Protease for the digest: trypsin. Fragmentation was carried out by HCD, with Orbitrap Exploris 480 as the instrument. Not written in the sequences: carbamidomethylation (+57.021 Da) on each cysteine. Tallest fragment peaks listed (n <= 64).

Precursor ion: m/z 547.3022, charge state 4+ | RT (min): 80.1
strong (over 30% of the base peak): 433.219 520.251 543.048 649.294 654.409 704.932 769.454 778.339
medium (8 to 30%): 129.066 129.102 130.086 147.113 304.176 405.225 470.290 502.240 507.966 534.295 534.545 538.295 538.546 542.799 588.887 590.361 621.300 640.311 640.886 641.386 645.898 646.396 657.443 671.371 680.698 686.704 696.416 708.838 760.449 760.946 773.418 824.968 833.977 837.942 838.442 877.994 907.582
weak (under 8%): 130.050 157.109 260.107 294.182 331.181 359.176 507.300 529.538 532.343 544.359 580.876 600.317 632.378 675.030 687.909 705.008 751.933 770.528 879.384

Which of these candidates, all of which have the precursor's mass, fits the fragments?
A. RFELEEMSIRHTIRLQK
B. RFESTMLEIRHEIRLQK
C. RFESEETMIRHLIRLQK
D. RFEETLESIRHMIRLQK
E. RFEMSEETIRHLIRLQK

C
Match counts for b and y ions: 7 for A, 10 for B, 22 for C, 8 for D and 13 for E.

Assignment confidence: 99%
Assignments:
y1-H2O: 129.102
y1-NH3: 130.086
y1: 147.113
b2: 304.176
a3: 405.225
b3: 433.219
y11^3: 470.290
b4-H2O: 502.240
b4: 520.251
y8^2: 532.343
internal MIRH: 538.295
precursor-H2O^4: 542.799
precursor-NH3^4: 543.048
y4: 544.359
y9^2: 588.887
b14^3: 600.317
a5: 621.300
b10^2: 640.311
y10-NH3^2: 645.898
y10-NH3^2 M+1: 646.396
b5: 649.294
y10^2: 654.409
y5: 657.443
b16^3: 680.698
y11-NH3^2: 696.416
y11^2: 704.932
b11^2: 708.838
y12-H2O^2: 760.449
y12-NH3^2: 760.946
y12^2: 769.454
y6: 770.528
b6: 778.339
y13-H2O^2: 824.968
y13^2: 833.977
b7: 879.384
y7: 907.582